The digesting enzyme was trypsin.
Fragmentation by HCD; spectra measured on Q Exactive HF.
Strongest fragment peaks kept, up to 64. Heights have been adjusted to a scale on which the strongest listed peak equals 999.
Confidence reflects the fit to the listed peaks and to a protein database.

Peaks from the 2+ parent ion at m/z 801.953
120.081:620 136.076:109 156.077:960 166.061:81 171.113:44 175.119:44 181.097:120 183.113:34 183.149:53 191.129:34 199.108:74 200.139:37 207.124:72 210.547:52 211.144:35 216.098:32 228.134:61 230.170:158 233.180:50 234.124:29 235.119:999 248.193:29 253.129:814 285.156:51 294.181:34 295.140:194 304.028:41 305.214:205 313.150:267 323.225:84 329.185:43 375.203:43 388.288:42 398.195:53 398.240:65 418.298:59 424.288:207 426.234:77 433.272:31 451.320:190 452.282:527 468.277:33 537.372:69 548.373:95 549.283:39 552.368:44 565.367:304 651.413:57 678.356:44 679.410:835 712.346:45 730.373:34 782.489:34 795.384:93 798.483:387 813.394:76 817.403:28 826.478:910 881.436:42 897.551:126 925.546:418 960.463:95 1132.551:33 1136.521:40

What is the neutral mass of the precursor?
1601.891 Da, where the mass equals 2 times (m/z − 1.00728).

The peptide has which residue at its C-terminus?
Residue: histidine (H).

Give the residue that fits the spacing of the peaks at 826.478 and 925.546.
With a residue mass of 99.068, valine (V) matches the gap of 99.068.

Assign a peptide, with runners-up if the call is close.
[+304.2071]-FINFVPTNLPH
Conf.: 0.99

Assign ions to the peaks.
235.119: y2-H2O; 156.077: y1; 826.478: b4; 679.410: b3; 253.129: y2; 120.081: immonium F; 452.282: b1; 925.546: b5; 798.483: a4; 565.367: b2; 313.150: PTN internal; 424.288: a1; 305.214: whole tag; 295.140: PTN-H2O internal; 897.551: a5; 181.097: PT-H2O internal; 426.234: PTNL internal; 199.108: PT internal; 537.372: a2; 228.134: IN internal; 651.413: a3; 183.149: LP-CO internal; 171.113: PT-CO internal; 678.356: y6; 375.203: INF internal; 200.139: IN-CO internal; 211.144: LP internal; 216.098: TN internal

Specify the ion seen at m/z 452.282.
m/z 452.282 is assigned as b1, that is, the first residue (F), charge 1+.

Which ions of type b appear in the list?
b1, b2, b3, b4 and b5.

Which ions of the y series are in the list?
y1, y2 and y6.

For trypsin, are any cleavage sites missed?
Zero.